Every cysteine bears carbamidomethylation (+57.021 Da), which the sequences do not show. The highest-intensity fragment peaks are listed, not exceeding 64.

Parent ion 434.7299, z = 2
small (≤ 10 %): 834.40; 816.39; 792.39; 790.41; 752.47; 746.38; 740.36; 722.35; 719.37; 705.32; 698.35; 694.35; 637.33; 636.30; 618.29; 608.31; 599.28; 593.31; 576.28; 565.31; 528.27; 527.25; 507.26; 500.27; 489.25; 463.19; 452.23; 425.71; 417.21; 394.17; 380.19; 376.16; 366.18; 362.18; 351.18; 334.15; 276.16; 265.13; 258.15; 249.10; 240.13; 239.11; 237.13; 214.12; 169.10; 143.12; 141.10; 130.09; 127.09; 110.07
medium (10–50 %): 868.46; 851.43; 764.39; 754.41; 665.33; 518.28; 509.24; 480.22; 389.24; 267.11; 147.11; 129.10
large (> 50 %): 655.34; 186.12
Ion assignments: 655.34 y5, 186.12 a2, 868.46 precursor, 754.41 y6, 518.28 y4, 147.11 y1, 129.10 y1-18, 509.24 HELE internal, 480.22 b4, 267.11 HE internal, 389.24 y3, 130.09 y1-17, 593.31 b5, 380.19 HEL internal, 351.18 b3, 637.33 y5-18, 722.35 b6, 110.07 imm(H), 214.12 b2, 500.27 y4-18, 362.18 HEL-18 internal, 258.15 y2-18, 276.16 y2, 565.31 a5, 705.32 b6-17, 463.19 b4-17, 237.13 VH internal, 576.28 b5-17, 366.18 VHE internal, 239.11 HE-28 internal, 249.10 HE-18 internal, 334.15 b3-17, 694.35 a6, 452.23 a4
Peptide: NVHELEK
Certainty: almost certain
PTMs: none | Molecular formula: C37H61N11O13 | Calculated monoisotopic mass: 867.4450 Da | Error: +0.2 ppm | Matched intensity: 73% | Bond coverage: 6 of 6 | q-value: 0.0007 | Observed mass: 867.445 Da

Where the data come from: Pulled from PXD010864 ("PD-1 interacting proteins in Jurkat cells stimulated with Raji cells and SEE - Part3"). The sample was taken from Homo sapiens. Sample details: strain: Jurkat T cells with Raji B cells; material: cell lysate; extract: Strep-Tactin affinity purification of PD-1 complexes. The sample was digested using trypsin. Spectrometer: Orbitrap Fusion Lumos. Peaks come from MaxQuant's processed lists, in which most multiply charged fragments are given as 1+.